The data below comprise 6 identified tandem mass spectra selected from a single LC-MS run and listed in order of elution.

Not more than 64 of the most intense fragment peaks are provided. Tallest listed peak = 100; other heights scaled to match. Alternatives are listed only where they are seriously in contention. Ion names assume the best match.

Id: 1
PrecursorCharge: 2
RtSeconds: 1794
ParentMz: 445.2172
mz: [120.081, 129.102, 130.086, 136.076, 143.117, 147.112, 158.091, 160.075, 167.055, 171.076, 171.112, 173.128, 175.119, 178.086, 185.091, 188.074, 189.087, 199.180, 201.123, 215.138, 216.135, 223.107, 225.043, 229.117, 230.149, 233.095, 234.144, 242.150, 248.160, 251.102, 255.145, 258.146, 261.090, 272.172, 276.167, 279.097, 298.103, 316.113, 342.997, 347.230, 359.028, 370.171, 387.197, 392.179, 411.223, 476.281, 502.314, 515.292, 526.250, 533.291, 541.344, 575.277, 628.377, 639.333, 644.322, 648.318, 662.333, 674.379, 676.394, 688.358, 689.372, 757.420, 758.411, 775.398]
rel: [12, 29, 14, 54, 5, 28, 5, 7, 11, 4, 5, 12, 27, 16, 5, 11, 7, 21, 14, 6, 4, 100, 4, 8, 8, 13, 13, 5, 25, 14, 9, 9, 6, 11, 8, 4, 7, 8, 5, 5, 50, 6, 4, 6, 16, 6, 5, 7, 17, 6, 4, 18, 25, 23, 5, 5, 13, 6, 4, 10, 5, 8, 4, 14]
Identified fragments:
147.11 y1 +K
248.16 y2 +T
411.22 y3 +Y
526.25 y4 +D
639.33 y5 +I
251.10 b2 +SY
129.10 y1-H2O
130.09 y1-NH3
230.15 y2-H2O
233.10 b2-H2O
223.11 a2
392.18 internal YID
136.08 immonium Y
ID: SYIDYTK (prob. 98%)

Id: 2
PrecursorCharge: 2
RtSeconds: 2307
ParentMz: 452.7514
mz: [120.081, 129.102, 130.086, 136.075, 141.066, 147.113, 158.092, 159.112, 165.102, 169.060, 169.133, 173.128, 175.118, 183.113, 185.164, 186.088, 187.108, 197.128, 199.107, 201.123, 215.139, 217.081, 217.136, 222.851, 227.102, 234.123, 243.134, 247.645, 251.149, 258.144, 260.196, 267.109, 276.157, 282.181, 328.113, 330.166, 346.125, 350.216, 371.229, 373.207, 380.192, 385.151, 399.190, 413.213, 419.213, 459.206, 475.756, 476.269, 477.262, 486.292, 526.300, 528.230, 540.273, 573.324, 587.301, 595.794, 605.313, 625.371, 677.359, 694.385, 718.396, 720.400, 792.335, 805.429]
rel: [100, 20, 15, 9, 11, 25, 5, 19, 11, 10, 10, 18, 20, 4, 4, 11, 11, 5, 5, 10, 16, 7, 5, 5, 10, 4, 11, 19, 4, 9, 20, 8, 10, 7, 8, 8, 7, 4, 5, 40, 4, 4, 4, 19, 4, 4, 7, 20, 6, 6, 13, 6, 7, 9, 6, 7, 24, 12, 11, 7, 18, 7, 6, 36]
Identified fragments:
147.11 y1 +K
260.20 y2 +L
476.27 y4 +SE
605.31 y5 +E
718.40 y6 +I
805.43 y7 +S
187.11 b2 +VS
129.10 y1-H2O
130.09 y1-NH3
371.23 y3-H2O
587.30 y5-H2O
282.18 b3-H2O
159.11 a2
328.11 internal ESE-H2O
330.17 internal SIE
346.13 internal ESE
459.21 internal IESE
ID: VSIESELK (prob. 99%)
Protein's organism: Mus musculus

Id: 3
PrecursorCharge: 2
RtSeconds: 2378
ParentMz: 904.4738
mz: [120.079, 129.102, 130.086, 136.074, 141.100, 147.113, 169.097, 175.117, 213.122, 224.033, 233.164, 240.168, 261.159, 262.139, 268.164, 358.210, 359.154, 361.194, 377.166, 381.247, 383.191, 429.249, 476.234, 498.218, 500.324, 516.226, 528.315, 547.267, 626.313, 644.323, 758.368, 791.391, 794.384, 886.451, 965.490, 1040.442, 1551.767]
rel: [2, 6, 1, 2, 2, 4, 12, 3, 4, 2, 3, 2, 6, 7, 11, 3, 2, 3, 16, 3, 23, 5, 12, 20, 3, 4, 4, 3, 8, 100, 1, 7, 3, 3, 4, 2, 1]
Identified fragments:
147.11 y1 +K
1040.44 y9
1551.77 y14
528.32 b10++
129.10 y1-H2O
130.09 y1-NH3
240.17 b2-NH3
136.07 immonium Y
ID: KKVDAIISEAQDAEYK (prob. 90%)
Protein's organism: Mus musculus

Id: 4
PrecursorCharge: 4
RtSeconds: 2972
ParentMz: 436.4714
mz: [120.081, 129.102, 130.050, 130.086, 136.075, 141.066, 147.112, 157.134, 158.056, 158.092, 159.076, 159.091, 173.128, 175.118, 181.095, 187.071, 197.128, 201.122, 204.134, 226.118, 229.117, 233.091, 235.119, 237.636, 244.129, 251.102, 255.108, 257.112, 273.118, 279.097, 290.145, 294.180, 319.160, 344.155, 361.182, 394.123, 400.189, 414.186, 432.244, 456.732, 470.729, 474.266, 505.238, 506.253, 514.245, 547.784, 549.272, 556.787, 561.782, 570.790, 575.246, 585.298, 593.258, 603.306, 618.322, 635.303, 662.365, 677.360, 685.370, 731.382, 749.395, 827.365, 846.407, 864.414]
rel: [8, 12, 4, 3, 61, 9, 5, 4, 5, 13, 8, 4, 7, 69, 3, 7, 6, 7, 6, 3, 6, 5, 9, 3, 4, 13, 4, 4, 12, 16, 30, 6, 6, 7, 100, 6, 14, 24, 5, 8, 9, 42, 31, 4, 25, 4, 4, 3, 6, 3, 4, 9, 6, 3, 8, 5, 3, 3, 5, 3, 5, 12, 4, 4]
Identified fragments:
175.12 y1 +R
290.15 y2 +D
361.18 y3 +A
181.10 y3++
474.27 y4 +L
237.64 y4++
603.31 y5 +E
279.10 b2 +YD
394.12 b3 +D
593.26 b5 +KA
827.37 b7 +PH
414.19 b7++
470.73 b8++ +L
514.25 b9++ +S
570.79 b10++ +L
635.30 b11++ +E
158.09 y1-NH3
273.12 y2-NH3
344.16 y3-NH3
585.30 y5-H2O
575.25 b5-H2O
505.24 b9-H2O++
561.78 b10-H2O++
251.10 a2
159.08 internal AD-CO
173.13 internal LS-CO
187.07 internal AD
201.12 internal LS
235.12 internal PH
244.13 internal DK
677.36 internal PHLSLE
136.08 immonium Y
ID: YDDKAPHLSLELADR (prob. 99%)
Protein's organism: Mus musculus

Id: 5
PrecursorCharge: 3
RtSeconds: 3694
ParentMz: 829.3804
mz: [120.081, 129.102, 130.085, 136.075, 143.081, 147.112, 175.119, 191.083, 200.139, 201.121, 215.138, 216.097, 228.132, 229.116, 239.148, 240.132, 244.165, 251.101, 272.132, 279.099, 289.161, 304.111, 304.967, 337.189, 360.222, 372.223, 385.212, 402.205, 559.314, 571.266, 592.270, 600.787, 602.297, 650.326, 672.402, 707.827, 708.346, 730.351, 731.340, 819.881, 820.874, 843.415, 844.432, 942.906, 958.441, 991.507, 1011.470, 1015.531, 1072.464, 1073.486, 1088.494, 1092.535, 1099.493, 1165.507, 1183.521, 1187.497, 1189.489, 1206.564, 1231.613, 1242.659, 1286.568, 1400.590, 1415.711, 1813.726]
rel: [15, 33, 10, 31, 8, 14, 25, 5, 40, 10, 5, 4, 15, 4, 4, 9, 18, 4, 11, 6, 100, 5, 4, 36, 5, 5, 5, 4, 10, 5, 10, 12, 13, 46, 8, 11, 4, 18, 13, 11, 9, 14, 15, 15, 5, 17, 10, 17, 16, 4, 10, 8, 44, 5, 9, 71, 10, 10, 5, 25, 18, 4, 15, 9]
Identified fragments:
175.12 y1 +R
289.16 y2 +N
337.19 y5++ +LRD
600.79 y9++
650.33 y10++ +V
707.83 y11++ +D
942.91 y15++
602.30 b5
1072.46 b9
1187.50 b10 +D
1286.57 b11 +V
1099.49 b18++
272.13 y2-NH3
592.27 y9-NH3++
820.87 y13-H2O++
191.08 a2
200.14 internal NL-CO
201.12 internal DL-CO
228.13 internal NL
229.12 internal DL
ID: SMNLRPEEDDVPWEDLRDNR (prob. 90%)
Protein's organism: Mus musculus

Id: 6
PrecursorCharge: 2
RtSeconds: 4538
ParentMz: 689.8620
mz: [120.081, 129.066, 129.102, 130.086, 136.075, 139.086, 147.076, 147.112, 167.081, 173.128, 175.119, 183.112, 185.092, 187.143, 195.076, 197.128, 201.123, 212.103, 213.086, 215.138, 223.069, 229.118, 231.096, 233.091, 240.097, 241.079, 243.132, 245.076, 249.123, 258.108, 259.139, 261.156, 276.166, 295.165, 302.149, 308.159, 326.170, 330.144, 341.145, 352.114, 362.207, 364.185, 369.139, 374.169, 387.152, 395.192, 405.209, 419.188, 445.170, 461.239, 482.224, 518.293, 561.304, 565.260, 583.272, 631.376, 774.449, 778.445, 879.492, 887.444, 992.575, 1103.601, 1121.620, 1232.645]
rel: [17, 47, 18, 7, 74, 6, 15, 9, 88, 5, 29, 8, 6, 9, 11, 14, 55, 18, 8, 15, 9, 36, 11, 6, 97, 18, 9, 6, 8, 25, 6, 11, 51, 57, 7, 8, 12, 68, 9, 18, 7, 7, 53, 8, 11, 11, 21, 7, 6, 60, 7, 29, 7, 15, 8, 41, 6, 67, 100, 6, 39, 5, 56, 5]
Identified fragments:
175.12 y1 +R
276.17 y2 +T
405.21 y3 +E
518.29 y4 +L
631.38 y5 +L
778.45 y6 +F
879.49 y7 +T
992.58 y8 +L
1121.62 y9 +E
258.11 b2 +EQ
387.15 b3 +E
259.14 y2-NH3
1103.60 y9-H2O
1232.65 y10-NH3
240.10 b2-H2O
241.08 b2-NH3
369.14 b3-H2O
482.22 b4-H2O
583.27 b5-H2O
187.14 internal LT-CO
197.13 internal LT-H2O
213.09 internal ET-H2O
215.14 internal LT
231.10 internal ET
243.13 internal EL
249.12 internal TF
362.21 internal LTF
120.08 immonium F
ID: EQELTFLLETR (prob. 99%)
Protein's organism: Mus musculus

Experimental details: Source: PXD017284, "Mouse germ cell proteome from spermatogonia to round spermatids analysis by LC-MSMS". This one is from Mus musculus. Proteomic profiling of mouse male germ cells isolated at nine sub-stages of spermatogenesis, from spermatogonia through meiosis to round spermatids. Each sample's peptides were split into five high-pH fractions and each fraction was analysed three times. Sample details: material: male germ cells; time: round spermatids; fraction: fraction 1. Digestion was done with trypsin. Setup: Q Exactive HF, HCD.